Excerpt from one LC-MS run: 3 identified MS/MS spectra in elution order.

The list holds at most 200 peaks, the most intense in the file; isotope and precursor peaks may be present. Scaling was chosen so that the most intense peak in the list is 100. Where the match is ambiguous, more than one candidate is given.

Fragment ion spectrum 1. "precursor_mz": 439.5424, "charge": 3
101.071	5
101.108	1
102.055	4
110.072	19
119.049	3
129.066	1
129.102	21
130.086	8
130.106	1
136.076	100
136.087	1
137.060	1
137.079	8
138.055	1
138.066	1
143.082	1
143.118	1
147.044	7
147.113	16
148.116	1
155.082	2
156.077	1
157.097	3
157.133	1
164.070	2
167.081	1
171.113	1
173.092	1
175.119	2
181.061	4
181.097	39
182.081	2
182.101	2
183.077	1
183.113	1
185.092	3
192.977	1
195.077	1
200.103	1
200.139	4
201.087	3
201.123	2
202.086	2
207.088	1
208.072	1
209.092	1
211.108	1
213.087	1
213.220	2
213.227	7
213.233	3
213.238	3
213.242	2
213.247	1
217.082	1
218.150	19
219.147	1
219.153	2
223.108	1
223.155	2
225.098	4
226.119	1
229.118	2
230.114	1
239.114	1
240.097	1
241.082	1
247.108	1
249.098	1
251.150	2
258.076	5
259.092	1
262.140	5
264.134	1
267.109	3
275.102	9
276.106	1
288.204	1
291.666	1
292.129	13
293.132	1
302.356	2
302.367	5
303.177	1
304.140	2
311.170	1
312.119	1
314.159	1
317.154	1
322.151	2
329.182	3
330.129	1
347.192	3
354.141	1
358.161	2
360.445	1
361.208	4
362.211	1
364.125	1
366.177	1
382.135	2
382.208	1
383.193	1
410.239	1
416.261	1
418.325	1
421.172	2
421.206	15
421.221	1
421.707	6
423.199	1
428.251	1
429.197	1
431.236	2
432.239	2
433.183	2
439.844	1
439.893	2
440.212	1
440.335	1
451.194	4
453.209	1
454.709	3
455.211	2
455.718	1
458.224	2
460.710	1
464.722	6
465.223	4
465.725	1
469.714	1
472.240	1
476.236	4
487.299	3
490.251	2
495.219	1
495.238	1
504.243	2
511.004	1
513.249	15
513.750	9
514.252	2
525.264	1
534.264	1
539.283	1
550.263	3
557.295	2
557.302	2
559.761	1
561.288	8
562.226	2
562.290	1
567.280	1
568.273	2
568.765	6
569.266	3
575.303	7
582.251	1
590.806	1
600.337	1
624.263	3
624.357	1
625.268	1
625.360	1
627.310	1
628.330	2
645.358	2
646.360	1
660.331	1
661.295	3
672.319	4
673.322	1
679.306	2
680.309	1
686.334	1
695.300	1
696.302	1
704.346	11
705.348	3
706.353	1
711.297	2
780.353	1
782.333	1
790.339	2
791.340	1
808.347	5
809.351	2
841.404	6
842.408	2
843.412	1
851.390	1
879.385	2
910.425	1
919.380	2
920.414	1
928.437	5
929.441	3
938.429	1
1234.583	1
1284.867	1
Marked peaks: 147.113 (y1+ +K), 218.150 (y2+ +A), 347.192 (y3+ +E), 476.236 (y4+ +E), 575.303 (y5+ +V), 704.346 (y6+ +E), 841.404 (y7+ +H), 421.206 (y7++), 928.437 (y8+ +S), 464.722 (y8++), 513.249 (y9++ +P), 292.129 (b2+ +YQ), 129.102 (y1-H2O+), 130.086 (y1-NH3+), 200.139 (y2-H2O+), 201.123 (y2-NH3+), 329.182 (y3-H2O+), 458.224 (y4-H2O+), 557.295 (y5-H2O+), 686.334 (y6-H2O+), 910.425 (y8-H2O+), 455.718 (y8-H2O++), 504.243 (y9-H2O++), 568.273 (y10-H2O++), 568.765 (y10-NH3++), 275.102 (b2-NH3+), 264.134 (a2+), 157.097 (int PS-CO), 167.081 (int PS-H2O), 173.092 (int EA-CO), 183.077 (int EA-H2O), 185.092 (int PS), 201.087 (int EA), 207.088 (int SH-H2O), 211.108 (int EV-H2O), 225.098 (int SH), 226.119 (int QP), 229.118 (int EV), 239.114 (int HE-CO), 241.082 (int EE-H2O), 249.098 (int HE-H2O), 259.092 (int EE), 267.109 (int HE), 304.140 (int PSH-H2O), 312.119 (int EEA-H2O), 322.151 (int PSH), 330.129 (int EEA), 354.141 (int SHE), 358.161 (int EVE), 366.177 (int HEV), 429.197 (int VEEA), 451.194 (int PSHE), 453.209 (int SHEV), 495.219 (int HEVE), 550.263 (int PSHEV), 679.306 (int PSHEVE), 101.071 (imm(Q)), 101.108 (imm(K)), 102.055 (imm(E)), 110.072 (imm(H)), 136.076 (imm(Y)), 130.106 (y1-H2O+ iso1), 137.079 (imm(Y) iso1), 148.116 (y1+ iso1), 219.153 (y2+ iso1), 276.106 (b2-NH3+ iso1), 293.132 (b2+ iso1), 421.707 (y7++ iso1), 465.223 (y8++ iso1), 465.725 (y8++ iso2), 513.750 (y9++ iso1), 514.252 (y9++ iso2), 569.266 (y10-NH3++ iso1), 680.309 (int PSHEVE iso1), 705.348 (y6+ iso1), 706.353 (y6+ iso2), 842.408 (y7+ iso1), 843.412 (y7+ iso2), 929.441 (y8+ iso1)
Proposed sequence: YQPSHEVEEAK (prob. 0.99)
Modifications: none
Precursor error: +0.7 ppm
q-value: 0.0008

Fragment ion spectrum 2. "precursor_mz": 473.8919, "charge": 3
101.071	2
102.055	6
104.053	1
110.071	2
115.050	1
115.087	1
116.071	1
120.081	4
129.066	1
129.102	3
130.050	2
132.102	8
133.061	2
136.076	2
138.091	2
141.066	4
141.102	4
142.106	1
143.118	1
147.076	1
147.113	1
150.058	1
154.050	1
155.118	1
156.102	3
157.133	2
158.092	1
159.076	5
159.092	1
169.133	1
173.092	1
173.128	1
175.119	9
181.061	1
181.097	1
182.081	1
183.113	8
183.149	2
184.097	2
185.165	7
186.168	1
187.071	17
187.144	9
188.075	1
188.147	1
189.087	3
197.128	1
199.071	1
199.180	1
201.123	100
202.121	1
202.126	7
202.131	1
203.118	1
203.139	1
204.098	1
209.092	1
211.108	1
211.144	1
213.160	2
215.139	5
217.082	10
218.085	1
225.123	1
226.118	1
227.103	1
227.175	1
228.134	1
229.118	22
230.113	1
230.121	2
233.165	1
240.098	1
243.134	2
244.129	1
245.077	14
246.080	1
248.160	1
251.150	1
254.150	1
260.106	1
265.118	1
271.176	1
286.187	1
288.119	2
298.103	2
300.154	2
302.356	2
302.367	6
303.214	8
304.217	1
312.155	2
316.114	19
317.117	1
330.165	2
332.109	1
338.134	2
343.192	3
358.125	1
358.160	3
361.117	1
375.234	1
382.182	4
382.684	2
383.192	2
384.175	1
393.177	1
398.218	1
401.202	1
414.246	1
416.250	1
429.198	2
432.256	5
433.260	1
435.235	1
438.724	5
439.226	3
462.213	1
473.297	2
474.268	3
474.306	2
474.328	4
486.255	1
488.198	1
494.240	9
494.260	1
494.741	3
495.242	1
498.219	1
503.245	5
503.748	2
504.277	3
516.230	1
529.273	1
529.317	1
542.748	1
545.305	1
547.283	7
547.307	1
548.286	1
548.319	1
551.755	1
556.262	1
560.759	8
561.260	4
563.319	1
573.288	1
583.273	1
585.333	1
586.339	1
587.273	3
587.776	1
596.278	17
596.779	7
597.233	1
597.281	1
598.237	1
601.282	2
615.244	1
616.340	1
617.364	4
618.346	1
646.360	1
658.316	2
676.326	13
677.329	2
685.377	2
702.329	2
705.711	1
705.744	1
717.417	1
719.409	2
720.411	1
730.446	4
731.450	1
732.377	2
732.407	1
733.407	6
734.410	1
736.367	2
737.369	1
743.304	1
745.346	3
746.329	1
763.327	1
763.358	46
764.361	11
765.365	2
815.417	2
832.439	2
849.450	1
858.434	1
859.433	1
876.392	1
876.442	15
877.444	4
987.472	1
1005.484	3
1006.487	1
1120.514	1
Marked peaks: 175.119 (y1+ +R), 303.214 (y2+ +K), 432.256 (y3+ +E), 547.283 (y4+ +D), 676.326 (y5+ +E), 763.358 (y6+ +S), 382.182 (y6++), 876.442 (y7+ +L), 438.724 (y7++), 1005.484 (y8+ +E), 503.245 (y8++), 1120.514 (y9+ +D), 560.759 (y9++), 596.278 (y10++ +A), 229.118 (b2+ +DL), 300.154 (b3+ +A), 158.092 (y1-NH3+), 286.187 (y2-NH3+), 414.246 (y3-H2O+), 529.273 (y4-H2O+), 658.316 (y5-H2O+), 745.346 (y6-H2O+), 746.329 (y6-NH3+), 858.434 (y7-H2O+), 987.472 (y8-H2O+), 494.240 (y8-H2O++), 551.755 (y9-H2O++), 587.273 (y10-H2O++), 211.108 (b2-H2O+), 201.123 (a2+), 159.076 (int AD-CO), 187.071 (int AD), 189.087 (int SE-CO), 199.071 (int SE-H2O), 215.139 (int EL-CO), 217.082 (int SE), 225.123 (int EL-H2O), 243.134 (int EL), 245.077 (int DE), 298.103 (int ADE-H2O), 312.155 (int ELS-H2O), 316.114 (int ADE), 330.165 (int ELS), 332.109 (int SED), 358.160 (int DEL), 429.198 (int LADE), 102.055 (imm(E)), 188.075 (int AD iso1), 202.126 (a2+ iso1), 218.085 (int SE iso1), 230.121 (b2+ iso1), 246.080 (int DE iso1), 304.217 (y2+ iso1), 317.117 (int ADE iso1), 382.684 (y6++ iso1), 433.260 (y3+ iso1), 439.226 (y7++ iso1), 494.741 (y8-H2O++ iso1), 495.242 (y8-H2O++ iso2), 503.748 (y8++ iso1), 548.286 (y4+ iso1), 561.260 (y9++ iso1), 587.776 (y10-H2O++ iso1), 596.779 (y10++ iso1), 597.281 (y10++ iso2), 677.329 (y5+ iso1), 764.361 (y6+ iso1), 765.365 (y6+ iso2), 859.433 (y7-H2O+ iso1), 877.444 (y7+ iso1), 1006.487 (y8+ iso1)
Proposed sequence: DLADELSEDEKR (prob. 0.99)
Modifications: none
Precursor error: +1.0 ppm
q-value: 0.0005

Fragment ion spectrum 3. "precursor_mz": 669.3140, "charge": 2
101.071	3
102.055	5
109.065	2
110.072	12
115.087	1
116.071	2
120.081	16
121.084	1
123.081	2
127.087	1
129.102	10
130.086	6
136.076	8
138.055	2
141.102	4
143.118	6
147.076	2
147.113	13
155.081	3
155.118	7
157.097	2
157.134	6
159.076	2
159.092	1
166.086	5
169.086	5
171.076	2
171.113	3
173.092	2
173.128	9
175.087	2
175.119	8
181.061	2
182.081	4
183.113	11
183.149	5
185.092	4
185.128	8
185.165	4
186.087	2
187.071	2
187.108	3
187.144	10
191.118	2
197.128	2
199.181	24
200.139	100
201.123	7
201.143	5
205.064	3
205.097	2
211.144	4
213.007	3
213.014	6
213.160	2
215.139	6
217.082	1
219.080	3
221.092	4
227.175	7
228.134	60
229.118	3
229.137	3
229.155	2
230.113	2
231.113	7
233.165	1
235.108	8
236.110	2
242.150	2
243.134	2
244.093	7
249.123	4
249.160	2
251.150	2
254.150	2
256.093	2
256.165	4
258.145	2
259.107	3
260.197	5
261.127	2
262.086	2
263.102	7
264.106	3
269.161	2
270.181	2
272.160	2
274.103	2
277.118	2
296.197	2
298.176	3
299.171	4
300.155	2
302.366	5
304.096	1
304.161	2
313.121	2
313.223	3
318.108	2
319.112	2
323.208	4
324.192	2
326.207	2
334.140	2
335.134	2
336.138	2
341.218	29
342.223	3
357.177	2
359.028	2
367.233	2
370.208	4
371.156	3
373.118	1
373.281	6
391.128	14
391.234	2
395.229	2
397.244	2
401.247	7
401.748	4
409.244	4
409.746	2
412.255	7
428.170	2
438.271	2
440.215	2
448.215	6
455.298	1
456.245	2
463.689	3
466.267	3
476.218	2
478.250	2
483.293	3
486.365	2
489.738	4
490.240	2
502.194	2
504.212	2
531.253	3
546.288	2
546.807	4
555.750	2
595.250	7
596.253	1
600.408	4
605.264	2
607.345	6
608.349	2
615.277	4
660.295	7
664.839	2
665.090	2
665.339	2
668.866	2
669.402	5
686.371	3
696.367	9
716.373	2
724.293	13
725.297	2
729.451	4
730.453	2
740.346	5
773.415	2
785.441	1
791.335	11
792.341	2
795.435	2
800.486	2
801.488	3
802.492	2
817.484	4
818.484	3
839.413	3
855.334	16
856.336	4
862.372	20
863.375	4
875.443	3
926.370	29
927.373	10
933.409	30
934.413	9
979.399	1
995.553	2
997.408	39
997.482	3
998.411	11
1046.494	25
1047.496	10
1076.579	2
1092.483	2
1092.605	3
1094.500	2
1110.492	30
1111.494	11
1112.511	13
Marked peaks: 175.119 (y1+ +R), 304.161 (y2+ +E), 448.215 (y4+ +GS), 595.250 (y5+ +M(ox)), 724.293 (y6+ +E), 855.334 (y7+ +M), 428.170 (y7++), 926.370 (y8+ +A), 463.689 (y8++), 997.408 (y9+ +A), 1110.492 (y10+ +L), 555.750 (y10++), 228.134 (b2+ +NI), 341.218 (b3+ +L), 412.255 (b4+ +A), 483.293 (b5+ +A), 531.253 (y5-CH4SO+), 660.295 (y6-CH4SO+), 791.335 (y7-CH4SO+), 862.372 (y8-CH4SO+), 933.409 (y9-CH4SO+), 979.399 (y9-H2O+), 1046.494 (y10-CH4SO+), 1092.483 (y10-H2O+), 323.208 (b3-H2O+), 324.192 (b3-NH3+), 395.229 (b4-NH3+), 466.267 (b5-NH3+), 200.139 (a2+), 313.223 (a3+), 455.298 (a5+), 157.134 (int LA-CO), 185.128 (int LA), 199.181 (int IL-CO), 205.064 (int M(ox)G), 217.082 (int SE), 227.175 (int IL), 256.093 (int GSE-H2O), 256.165 (int LAA), 274.103 (int GSE), 102.055 (imm(E)), 201.143 (a2+ iso1), 229.137 (b2+ iso1), 342.223 (b3+ iso1), 596.253 (y5+ iso1), 725.297 (y6+ iso1), 792.341 (y7-CH4SO+ iso1), 856.336 (y7+ iso1), 863.375 (y8-CH4SO+ iso1), 927.373 (y8+ iso1), 934.413 (y9-CH4SO+ iso1), 998.411 (y9+ iso1), 1047.496 (y10-CH4SO+ iso1), 1111.494 (y10+ iso1)
Proposed sequence: NILAAMEM(ox)GSER (prob. 0.99)
Modifications: oxidation on M8
Precursor error: +1.4 ppm
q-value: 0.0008

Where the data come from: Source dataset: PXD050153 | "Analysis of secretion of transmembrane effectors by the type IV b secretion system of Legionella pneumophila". Biological source: Legionella pneumophila. The digestion used trypsin. Instrument: Q Exactive, HCD.